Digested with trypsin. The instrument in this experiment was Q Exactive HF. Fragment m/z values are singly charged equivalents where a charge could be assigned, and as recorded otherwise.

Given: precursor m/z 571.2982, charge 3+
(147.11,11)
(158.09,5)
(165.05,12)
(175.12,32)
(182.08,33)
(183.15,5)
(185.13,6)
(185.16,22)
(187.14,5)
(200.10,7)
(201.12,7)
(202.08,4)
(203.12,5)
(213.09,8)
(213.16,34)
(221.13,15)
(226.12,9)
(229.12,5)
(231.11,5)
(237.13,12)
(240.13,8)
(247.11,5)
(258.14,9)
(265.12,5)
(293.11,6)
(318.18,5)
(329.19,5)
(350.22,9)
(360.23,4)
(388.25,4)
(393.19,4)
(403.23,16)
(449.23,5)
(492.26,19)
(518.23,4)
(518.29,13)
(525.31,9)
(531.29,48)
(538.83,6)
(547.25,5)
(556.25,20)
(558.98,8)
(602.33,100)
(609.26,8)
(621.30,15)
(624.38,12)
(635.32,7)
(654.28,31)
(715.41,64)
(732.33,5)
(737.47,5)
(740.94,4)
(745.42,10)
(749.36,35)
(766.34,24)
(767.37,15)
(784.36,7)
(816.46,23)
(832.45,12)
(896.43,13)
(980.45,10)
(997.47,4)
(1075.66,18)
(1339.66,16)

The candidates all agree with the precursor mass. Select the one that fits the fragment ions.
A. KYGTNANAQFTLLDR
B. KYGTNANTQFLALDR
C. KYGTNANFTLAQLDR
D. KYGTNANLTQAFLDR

Answer: C
Matched b and y ions per candidate: 4 for A, 4 for B, 10 for C and 4 for D.

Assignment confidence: 0.99
Marked peaks: 158.09 y1-NH3+, 175.12 y1+, 185.13 internal LA, 200.10 internal AQ, 201.12 internal LD-CO, 229.12 internal LD, 403.23 y3+, 531.29 y4+, 547.25 b5-NH3+, 602.33 y5+, 635.32 b6+, 715.41 y6+, 732.33 b7-NH3+, 749.36 b7+, 816.46 y7+, 896.43 b8+, 980.45 b9-NH3+, 997.47 b9+